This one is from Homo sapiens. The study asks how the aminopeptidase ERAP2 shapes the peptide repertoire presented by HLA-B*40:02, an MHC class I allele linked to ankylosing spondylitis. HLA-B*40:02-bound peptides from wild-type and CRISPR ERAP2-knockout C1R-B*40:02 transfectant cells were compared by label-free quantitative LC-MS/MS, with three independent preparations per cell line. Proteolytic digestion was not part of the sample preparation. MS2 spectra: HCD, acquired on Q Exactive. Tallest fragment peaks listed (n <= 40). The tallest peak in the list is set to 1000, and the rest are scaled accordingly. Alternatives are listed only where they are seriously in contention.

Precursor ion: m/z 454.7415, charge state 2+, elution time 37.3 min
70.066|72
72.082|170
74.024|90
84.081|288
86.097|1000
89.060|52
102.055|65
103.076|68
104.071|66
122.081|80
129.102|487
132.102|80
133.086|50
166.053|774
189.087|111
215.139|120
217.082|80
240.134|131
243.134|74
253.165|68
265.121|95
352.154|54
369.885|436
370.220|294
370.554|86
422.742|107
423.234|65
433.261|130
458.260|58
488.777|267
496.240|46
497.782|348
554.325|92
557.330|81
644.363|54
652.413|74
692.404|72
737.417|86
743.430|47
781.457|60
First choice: SEKLVSVM[Oxidation], probability 99%
Molecular formula: C38H69N9O14S | Monoisotopic mass: 907.4685 Da | Precursor error: -0.0 ppm | Bond coverage: 5 of 7 | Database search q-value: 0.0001 | Protein: Outer dense fiber protein 2 (ODF2, Q5BJF6) | Position in protein: 96-103 | Taxon: Homo sapiens | Neutral mass: 907.468 Da | Residues whose order the peaks leave open: S1-E2, K3-L4
Fragment matches:
| m/z | ion |
|---|---|
| 72.082 | Imm-V |
| 84.081 | Imm-K-NH3 |
| 86.097 | Imm-L/I |
| 102.055 | Imm-E |
| 166.053 | y1 |
| 189.087 | a2 |
| 217.082 | b2 |
| 265.121 | y2 |
| 352.154 | y3 |
| 422.742 | parent-CH4SO 2+ |
| 458.260 | b4 |
| 557.330 | b5 |
| 644.363 | b6 |
| 692.404 | y6 |
| 743.430 | b7 |